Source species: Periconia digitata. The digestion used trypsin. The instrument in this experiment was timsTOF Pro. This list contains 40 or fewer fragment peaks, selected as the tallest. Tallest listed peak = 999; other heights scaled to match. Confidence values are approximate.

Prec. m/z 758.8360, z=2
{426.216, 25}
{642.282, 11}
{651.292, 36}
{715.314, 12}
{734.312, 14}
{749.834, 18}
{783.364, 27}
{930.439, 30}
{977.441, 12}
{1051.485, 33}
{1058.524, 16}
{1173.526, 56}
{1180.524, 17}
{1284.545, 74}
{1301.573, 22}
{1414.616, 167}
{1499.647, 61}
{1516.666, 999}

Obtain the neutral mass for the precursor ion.
1515.657 Da [(m/z − 1.00728) × 2].

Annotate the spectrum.
426.216 [y3 +HNR], 783.364 [y6 +EDL], 930.439 [y7 +F], 1173.526 [y9 +DQ], 1301.573 [y10 +Q], 651.292 [y10^2], 715.314 [y11^2 +Q], 734.312 [b6], 1284.545 [y10-NH3], 642.282 [y10-H2O^2], 749.834 [parent-H2O^2], 1516.666 [parent]

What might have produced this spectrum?
SQQDQFEDLHNR
Confidence in the match: 99%

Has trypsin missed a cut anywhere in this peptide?
Missed sites: 0.

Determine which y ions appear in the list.
y3, y6, y7, y9, y10 and y11.